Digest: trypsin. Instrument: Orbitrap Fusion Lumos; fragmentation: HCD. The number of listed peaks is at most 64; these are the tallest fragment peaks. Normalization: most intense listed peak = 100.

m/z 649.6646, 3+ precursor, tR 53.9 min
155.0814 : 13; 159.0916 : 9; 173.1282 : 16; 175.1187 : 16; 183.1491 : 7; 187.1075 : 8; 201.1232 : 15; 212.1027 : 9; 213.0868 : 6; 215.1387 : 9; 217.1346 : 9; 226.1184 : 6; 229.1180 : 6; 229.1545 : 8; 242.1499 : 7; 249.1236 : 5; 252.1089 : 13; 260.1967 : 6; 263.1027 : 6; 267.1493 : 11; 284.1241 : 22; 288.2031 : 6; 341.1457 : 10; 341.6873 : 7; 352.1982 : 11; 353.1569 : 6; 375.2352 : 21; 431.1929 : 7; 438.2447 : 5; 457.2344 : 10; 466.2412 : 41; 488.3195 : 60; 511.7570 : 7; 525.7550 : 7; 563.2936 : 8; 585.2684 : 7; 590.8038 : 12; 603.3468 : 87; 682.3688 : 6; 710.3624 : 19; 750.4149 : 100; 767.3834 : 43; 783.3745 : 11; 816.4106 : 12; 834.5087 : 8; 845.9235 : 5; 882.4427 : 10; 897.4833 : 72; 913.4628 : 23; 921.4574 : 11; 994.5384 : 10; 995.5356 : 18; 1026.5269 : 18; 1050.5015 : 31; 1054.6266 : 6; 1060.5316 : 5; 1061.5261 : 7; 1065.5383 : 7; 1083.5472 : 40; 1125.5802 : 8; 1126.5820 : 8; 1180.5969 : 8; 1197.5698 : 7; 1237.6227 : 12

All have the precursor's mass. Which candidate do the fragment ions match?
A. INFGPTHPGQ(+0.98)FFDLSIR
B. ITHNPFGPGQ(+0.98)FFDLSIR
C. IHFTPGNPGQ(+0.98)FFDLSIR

Candidate B: ITHNPFGPGQ(+0.98)FFDLSIR. The b and y ion matches total 16 for A, 22 for B and 16 for C.

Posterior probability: 99%
What each peak is:
- internal-GP, 155.0814
- internal-LS-CO, 173.1282
- y1, 175.1187
- internal-LS, 201.1232
- internal-NP, 212.1027
- b2, 215.1387
- internal-DL, 229.1180
- internal-HN, 252.1089
- internal-FD, 263.1027
- internal-PGQ(+0.98), 284.1241
- y2, 288.2031
- internal-GPGQ(+0.98), 341.1457
- b3, 352.1982
- internal-THN, 353.1569
- y3, 375.2352
- internal-PGQ(+0.98)F, 431.1929
- a4, 438.2447
- b4, 466.2412
- y4, 488.3195
- b10++, 525.7550
- b5, 563.2936
- internal-PFGPGQ(+0.98), 585.2684
- y10++, 590.8038
- y5, 603.3468
- a6, 682.3688
- b6, 710.3624
- y6, 750.4149
- b7, 767.3834
- y7, 897.4833
- b9, 921.4574
- y8, 1026.5269
- b10, 1050.5015
- y9-H2O, 1065.5383
- y9, 1083.5472
- y10, 1180.5969
- b11, 1197.5698
- y11, 1237.6227